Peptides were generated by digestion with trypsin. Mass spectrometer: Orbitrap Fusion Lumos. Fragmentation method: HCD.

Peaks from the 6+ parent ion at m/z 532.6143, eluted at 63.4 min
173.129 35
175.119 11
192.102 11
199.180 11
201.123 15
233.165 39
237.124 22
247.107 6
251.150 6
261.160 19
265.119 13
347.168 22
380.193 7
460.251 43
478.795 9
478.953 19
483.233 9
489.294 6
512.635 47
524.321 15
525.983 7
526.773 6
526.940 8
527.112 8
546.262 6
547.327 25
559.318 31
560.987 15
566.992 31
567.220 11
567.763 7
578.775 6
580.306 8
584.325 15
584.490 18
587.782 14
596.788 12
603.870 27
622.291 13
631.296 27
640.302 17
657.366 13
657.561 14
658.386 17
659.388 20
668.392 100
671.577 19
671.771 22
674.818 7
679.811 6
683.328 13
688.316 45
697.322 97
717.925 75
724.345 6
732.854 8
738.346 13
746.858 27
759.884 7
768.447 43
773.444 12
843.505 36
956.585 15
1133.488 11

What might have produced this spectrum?
- FIFKESHDSTSNVYTVELHIGKVVLGDR, probability 0.99

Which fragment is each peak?
668.392,y12^2
697.322,b12^2
717.925,y13^2
512.635,y14^3
688.316,b12-H2O^2
768.447,y14^2
460.251,y4
233.165,a2
843.505,y8
173.129,TV-CO internal
566.992,y15^3
559.318,y5
631.296,b11-H2O^2
746.858,b13^2
603.870,y11^2
547.327,y10^2
347.168,y3
237.124,YT-CO internal
659.388,y12-H2O^2
261.160,b2
478.953,y13^3
658.386,y6
640.302,b11^2
956.585,y9
201.123,TV internal
587.782,b10-H2O^2
738.346,b13-NH3^2
265.119,YT internal
596.788,b10^2
175.119,y1
478.795,y9^2
380.193,ELH internal
546.262,b9^2
251.150,LH internal
247.107,YT-H2O internal

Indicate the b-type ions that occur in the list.
b2, b9, b10, b11, b12 and b13.

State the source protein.
Myosin-binding protein C, fast-type (Mybpc2, Q5XKE0), residues 100 to 127.

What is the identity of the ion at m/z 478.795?
That peak, m/z 478.795, is y9^2: the last 9 residues (IGKVVLGDR), charge 2+.